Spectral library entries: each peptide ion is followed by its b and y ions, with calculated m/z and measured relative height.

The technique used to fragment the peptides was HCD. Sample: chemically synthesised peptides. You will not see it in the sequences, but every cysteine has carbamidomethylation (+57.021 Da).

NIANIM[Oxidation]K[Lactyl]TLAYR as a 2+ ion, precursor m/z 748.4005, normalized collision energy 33
[175.1190,45] "y1",
[228.1343,100] "b2",
[299.1714,41] "b3",
[338.1823,25] "y2",
[409.2194,31] "y3",
[413.2143,17] "b4",
[485.7549,7] "y7++",
[522.3035,23] "y4",
[526.2984,7] "b5",
[542.2970,9] "y8++",
[623.3511,40] "y5",
[823.4672,50] "y6",
[970.5026,50] "y7",
[1083.5867,21] "y8",
[1197.6296,54] "y9",
[1268.6667,51] "y10"

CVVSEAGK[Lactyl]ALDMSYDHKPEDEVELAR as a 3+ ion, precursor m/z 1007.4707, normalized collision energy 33
[175.1190,22] "y1",
[359.2401,6] "y3",
[488.2827,4] "y4",
[587.3511,7] "y5",
[716.3937,26] "y6",
[844.3997,7] "y14++",
[909.9200,8] "y15++",
[1057.5160,100] "y9",
[1159.5521,5] "y19++",
[1185.6110,21] "y10",
[1188.0629,9] "y20++",
[1223.5814,10] "y21++",
[1322.6699,24] "y11",
[1331.6187,6] "y23++",
[1381.1530,11] "y24++",
[1437.6969,7] "y12",
[1687.7922,10] "y14"

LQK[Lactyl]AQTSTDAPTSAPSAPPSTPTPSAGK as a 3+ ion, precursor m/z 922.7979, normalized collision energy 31
[147.1128,10] "y1",
[204.1343,3] "y2",
[242.1499,15] "b2",
[275.1714,1] "y3",
[329.1819,13] "y7++",
[415.2243,7] "b7++",
[442.2660,22] "b3",
[459.2562,12] "y5",
[471.7482,9] "y10++",
[513.3031,20] "b4",
[520.2745,78] "y11++",
[523.2617,16] "b9++",
[555.7931,1] "y12++",
[607.3066,2] "b11++",
[641.3617,24] "b5",
[647.8355,18] "y14++",
[657.3566,11] "y7",
[657.8304,5] "b12++",
[742.4094,7] "b6",
[758.4043,4] "y8",
[825.9203,5] "y18++",
[845.4363,5] "y9",
[912.9523,6] "b18++",
[930.4891,3] "b8",
[942.4891,32] "y10",
[1039.5419,100] "y11",
[1063.5160,2] "y23++",
[1110.5790,2] "y12",
[1116.5531,19] "b10",
[1197.6110,11] "y13",
[1294.6637,48] "y14",
[1401.6857,2] "b13"